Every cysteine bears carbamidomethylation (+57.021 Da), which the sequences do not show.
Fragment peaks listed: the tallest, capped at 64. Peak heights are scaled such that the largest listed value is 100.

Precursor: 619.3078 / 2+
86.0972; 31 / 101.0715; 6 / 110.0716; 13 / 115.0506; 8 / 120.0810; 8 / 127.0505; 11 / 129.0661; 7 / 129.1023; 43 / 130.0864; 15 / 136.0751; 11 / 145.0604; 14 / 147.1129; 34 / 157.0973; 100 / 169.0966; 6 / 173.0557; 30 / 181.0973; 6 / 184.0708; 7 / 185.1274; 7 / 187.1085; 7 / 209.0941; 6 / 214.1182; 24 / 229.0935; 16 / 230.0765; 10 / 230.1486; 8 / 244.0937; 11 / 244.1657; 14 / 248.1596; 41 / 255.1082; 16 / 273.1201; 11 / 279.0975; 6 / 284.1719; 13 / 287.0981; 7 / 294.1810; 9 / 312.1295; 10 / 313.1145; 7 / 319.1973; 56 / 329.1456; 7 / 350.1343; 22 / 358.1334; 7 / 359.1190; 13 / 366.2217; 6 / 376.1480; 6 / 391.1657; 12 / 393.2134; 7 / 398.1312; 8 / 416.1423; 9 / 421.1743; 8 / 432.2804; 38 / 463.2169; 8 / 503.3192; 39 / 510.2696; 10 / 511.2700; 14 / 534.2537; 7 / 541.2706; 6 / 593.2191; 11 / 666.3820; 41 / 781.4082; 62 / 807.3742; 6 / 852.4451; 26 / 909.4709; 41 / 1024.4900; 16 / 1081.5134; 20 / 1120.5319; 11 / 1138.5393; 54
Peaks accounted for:
ion	m/z
Imm-L/I	86.0972
internal-GA-CO	101.0715
internal-GG	115.0506
internal-GA	129.0661
a2	129.1023
y1-NH3	130.0864
Imm-Y	136.0751
internal-GN(deam)-CO	145.0604
y1	147.1129
b2	157.0973
internal-GN(deam)	173.0557
internal-AL	185.1274
b3	214.1182
internal-GGN(deam)	230.0765
y2-H2O	230.1486
internal-N(deam)GA	244.0937
y2	248.1596
internal-DY	279.0975
internal-GGN(deam)G	287.0981
y3	319.1973
b4	329.1456
internal-ADY	350.1343
internal-N(deam)GAD	359.1190
internal-ADYA	421.1743
y4	432.2804
internal-DYAL	463.2169
y5	503.3192
y6	666.3820
y7	781.4082
y8	852.4451
y9	909.4709
y10	1024.4900
y11	1081.5134
y12-H2O	1120.5319
y12	1138.5393
Proposed peptide: VGGN(deam)GADYALATK
Confidence: confident, 99%
Also possible: nothing close
Modified residues: deamidation on N4
Molecular formula: C53H84N14O20
Monoisotopic mass: 1236.5986 Da
Precursor error: +2.0 ppm
Matched intensity: 76%
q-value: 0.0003
Source protein: Probable voltage-dependent anion-selective channel (vdac-1, Q21752)
Precursor neutral mass: 1236.601 Da

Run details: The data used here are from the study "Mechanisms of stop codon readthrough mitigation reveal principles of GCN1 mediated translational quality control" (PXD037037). Species listed for the study: Caenorhabditis elegans and Homo sapiens. Digestion enzyme: trypsin. Data were collected with HCD fragmentation on Q Exactive HF.